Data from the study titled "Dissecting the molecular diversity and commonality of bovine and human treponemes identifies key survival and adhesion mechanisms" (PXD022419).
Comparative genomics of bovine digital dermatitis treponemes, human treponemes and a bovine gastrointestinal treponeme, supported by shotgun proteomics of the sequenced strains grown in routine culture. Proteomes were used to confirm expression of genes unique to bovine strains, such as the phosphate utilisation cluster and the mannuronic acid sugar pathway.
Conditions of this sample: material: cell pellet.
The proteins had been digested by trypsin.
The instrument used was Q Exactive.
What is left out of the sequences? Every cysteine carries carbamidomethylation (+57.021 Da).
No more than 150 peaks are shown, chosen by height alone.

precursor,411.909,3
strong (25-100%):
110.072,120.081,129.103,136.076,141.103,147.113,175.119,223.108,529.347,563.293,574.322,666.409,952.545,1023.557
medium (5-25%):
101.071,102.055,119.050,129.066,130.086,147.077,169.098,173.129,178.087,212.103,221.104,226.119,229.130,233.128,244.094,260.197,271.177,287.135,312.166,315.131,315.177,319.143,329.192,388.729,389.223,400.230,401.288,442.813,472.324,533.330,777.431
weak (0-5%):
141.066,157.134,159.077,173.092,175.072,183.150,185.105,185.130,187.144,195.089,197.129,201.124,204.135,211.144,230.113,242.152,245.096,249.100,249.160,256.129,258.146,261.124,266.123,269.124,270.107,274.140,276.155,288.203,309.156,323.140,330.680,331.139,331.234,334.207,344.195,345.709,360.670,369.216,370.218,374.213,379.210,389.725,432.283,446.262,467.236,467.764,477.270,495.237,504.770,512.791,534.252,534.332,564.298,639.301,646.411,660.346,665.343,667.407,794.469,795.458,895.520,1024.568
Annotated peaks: 529.347 is y5+, 666.409 is y6+, 110.072 is imm H, 175.119 is y1+, 952.545 is y9+, 101.071 is imm Q, 389.223 is y7-NH3++, 472.324 is y4+, 226.119 is PAG internal, 287.135 is GTQ internal, 212.103 is AGT-H2O internal, 401.288 is y3+, 777.431 is y7-NH3+, 271.177 is y2-NH3+, 288.203 is y2+, 794.469 is y7+, 374.213 is y11+++, 230.113 is AGT internal, 242.152 is GAL internal, 211.144 is b2+, 667.407 is y6+ iso1, 379.210 is HGAL internal, 183.150 is a2+, 895.520 is y8+, 467.764 is y9-H2O++, 266.123 is HGA internal, 269.124 is GTQ-H2O internal, 389.725 is y7-NH3++ iso1
Potential peptides:
1) IPAGTQHGALIR [0.99]
Formula: C54H92N18O15
Monoisotopic mass: 1232.6990 Da
Explained intensity: 39%
Bond coverage: 11 of 11
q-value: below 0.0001
Protein match: Chaperone protein DnaJ (dnaJ, A0A0B7GUY6)
Residues: 307-318
Precursor neutral mass: 1232.705 Da
Residues whose order the peaks leave open: none
Further peaks fit a co-eluting peptide: YPYAPGR, charge 2, m/z 412.21; its peaks: 261.124 is b2+, 329.192 is y3+, 400.230 is y4+, 563.293 is y5+, 660.346 is y6+